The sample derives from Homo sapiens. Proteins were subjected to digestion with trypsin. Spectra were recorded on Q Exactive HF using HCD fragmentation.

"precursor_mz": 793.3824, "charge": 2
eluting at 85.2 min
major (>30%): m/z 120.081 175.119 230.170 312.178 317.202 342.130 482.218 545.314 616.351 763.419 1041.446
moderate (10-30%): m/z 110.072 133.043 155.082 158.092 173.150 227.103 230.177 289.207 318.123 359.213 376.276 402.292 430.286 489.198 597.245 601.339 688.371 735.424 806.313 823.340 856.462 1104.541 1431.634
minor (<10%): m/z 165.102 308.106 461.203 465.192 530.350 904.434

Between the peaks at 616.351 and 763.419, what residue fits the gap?
The observed gap, 147.068, agrees with the residue mass of phenylalanine (F), 147.068.

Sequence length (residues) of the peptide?
11 amino acid residues.

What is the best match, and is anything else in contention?
[TMT6plex]-SLDAFPEDFC[Carbamidomethyl]R [99%]

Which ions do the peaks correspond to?
120.081,imm F
133.043,imm C(cam)
158.092,y1-17
175.119,y1
227.103,PE internal
230.170,whole tag
289.207,a1
308.106,FC[Carbamidomethyl] internal
317.202,b1
318.123,y2-17
342.130,PED internal
402.292,a2
430.286,b2
465.192,y3-17
482.218,y3
489.198,FPED internal
545.314,b3
597.245,y4
616.351,b4
735.424,a5
763.419,b5
806.313,y6-17
823.340,y6
1041.446,y8
1104.541,b8

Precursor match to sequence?
The calculated m/z is 793.3795, so the error is +3.6 ppm.

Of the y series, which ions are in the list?
y1, y3, y4, y6 and y8.

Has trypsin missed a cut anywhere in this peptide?
No, none.

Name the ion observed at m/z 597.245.
At m/z 597.245: y4, corresponding to the last 4 residues (DFCR), charge 1+.